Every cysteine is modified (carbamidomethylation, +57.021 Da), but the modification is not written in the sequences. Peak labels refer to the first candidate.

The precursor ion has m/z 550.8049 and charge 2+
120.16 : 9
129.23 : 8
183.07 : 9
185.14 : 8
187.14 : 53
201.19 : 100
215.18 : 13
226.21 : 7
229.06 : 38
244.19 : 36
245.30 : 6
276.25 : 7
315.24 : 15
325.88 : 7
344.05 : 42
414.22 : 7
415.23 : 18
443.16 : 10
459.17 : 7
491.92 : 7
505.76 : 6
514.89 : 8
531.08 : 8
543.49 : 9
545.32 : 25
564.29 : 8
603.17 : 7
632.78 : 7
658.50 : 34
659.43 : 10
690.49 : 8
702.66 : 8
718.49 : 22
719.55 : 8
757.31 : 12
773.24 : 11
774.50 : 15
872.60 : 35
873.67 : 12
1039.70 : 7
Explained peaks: y2 244.19, y3 315.24, y4 414.22, y5 545.32, y6 658.50, y7 757.31, y8 872.60, b2 229.06, b3 344.05, b4 443.16, y1-H2O 129.23, y2-H2O 226.21, a2 201.19, a4 415.23, y6 iso1 659.43, y8 iso1 873.67
Possible peptides:
1. DLDVLMVAPK (99%)
Mods: none
Formula: C49H85N11O15S
Intensity explained: 61%
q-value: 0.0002
Stretches of unproven order: D1-L2, P9-K10

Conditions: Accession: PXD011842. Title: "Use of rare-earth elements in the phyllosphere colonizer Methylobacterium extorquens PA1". The sample was obtained from Methylorubrum extorquens PA1. Recorded for this sample: strain: PA1; material: bacterial cells. Cleaved with trypsin. The mass spectrometer used was Orbitrap Fusion, with HCD as the fragmentation method. Fragment m/z values are accurate only to about 0.5.